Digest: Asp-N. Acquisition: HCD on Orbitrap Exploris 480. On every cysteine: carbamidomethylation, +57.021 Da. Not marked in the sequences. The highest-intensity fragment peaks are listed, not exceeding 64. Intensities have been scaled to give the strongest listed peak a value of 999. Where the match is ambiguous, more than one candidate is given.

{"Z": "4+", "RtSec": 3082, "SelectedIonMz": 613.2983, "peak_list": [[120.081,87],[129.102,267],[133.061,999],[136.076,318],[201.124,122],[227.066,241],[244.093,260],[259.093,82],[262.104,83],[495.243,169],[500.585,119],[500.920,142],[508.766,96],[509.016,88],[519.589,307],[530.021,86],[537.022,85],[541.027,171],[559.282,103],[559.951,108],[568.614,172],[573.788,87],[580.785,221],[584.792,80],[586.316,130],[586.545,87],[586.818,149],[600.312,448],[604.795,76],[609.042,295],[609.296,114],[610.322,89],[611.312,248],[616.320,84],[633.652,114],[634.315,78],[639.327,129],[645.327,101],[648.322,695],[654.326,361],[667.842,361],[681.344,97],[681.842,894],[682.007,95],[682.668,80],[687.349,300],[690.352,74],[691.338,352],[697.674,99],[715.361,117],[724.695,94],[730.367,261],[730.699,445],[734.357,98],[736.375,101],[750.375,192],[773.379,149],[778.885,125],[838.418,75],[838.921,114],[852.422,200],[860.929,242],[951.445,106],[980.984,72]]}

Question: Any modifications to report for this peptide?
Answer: No, nothing to report.

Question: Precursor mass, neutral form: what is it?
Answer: The value is 2449.164 Da, the product of (m/z − 1.00728) and 4.

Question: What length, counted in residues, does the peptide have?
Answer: Peptide length = 21 residues.

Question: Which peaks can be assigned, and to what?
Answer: 133.061: y1 +N, 262.104: y2 +E, 951.445: y8, 495.243: b9++, 600.312: b11++ +PL, 681.842: b12++ +Y, 750.375: b13++ +H, 500.585: b13+++, 778.885: b14++ +G, 519.589: b14+++, 852.422: b15++ +F, 568.614: b15+++, 611.312: b16+++ +K, 980.984: b17++ +E, 654.326: b17+++, 687.349: b18+++ +V, 730.367: b19+++ +E, 773.379: b20+++ +E, 244.093: y2-H2O, 609.042: parent-NH3++++, 259.093: int EE, 715.361: int PLYHGF, 120.081: imm. F, 136.076: imm. Y, 500.920: b13+++ isotope, 609.296: parent-NH3++++ isotope, 730.699: b19+++ isotope

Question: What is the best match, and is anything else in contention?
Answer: DSNSRRATTPLYHGFKEVEEN (prob. 0.99)